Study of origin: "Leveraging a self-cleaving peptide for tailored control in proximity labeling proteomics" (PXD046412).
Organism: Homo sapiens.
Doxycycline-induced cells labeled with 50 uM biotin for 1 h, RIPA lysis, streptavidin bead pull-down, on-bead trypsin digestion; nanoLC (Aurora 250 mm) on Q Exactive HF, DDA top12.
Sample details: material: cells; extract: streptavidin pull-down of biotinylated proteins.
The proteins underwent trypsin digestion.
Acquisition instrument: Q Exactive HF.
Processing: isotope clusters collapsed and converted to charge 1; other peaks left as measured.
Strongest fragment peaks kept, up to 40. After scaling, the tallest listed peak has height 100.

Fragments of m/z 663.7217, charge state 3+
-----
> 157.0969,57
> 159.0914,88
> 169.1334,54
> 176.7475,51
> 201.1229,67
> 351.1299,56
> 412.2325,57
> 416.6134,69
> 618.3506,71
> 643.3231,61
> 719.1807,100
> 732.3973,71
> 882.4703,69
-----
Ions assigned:
mz,ion
882.4703,y7
157.0969,b2
Call: GVLSTLIAGPVVEISHQLR, probability 60%
Measured neutral mass: 1988.143 Da